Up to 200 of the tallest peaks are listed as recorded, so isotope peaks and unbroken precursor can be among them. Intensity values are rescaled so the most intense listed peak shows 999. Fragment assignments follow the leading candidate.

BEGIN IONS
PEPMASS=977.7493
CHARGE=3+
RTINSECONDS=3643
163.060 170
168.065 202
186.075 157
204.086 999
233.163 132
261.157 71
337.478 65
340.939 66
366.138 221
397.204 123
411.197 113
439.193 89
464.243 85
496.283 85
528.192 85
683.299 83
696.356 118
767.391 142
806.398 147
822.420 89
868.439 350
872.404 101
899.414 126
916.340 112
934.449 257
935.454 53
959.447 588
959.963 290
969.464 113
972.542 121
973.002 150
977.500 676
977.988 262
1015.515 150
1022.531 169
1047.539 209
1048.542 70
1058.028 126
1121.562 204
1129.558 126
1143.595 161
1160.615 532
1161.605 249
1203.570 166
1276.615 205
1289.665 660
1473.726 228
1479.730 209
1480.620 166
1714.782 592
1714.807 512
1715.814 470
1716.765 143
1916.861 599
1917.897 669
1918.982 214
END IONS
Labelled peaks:
y3 +SYK	397.20
y4 +V	496.28
y6 +AE	696.36
y7 +A	767.39
y8 +T	868.44
y9 +F	1015.52
y10 +N	1129.56
y11 +F	1276.62
b4	439.19
oxonium HexNAc-2H2O	168.07
oxonium HexNAc-H2O	186.08
oxonium HexNAc	204.09
oxonium HexHexNAc	366.14
oxonium Hex2HexNAc	528.19
Y1++	959.45
Y0	1714.81
Y1	1917.90
Y0 M+1	1715.81
Putative IDs:
- AFGYFN[Glycan:HexNAc2Hex5]FTAAEVSYK (confidence 90%)
Modifications: an N-glycan of composition HexNAc2Hex5 on N6
Formula: C129H187N19O58
Calculated mass: 2930.2267 Da
Precursor mass error: -0.2 ppm
Intensity explained: 40%
Bonds covered: 8 of 14
Protein: Translocon-associated protein subunit beta (SsRbeta, Q9VUZ0)
Position in protein: 104-118
Protein's organism: Drosophila melanogaster
Observed mass: 2930.226 Da

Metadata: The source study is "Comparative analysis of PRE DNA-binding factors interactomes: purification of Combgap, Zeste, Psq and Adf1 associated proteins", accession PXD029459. Origin (species): Drosophila melanogaster. Recorded for this sample: strain: S2 cells; material: nuclear extract; extract: immunoprecipitation eluate. Peptides were generated by digestion with trypsin. Mass spectrometer used: Orbitrap Fusion Lumos.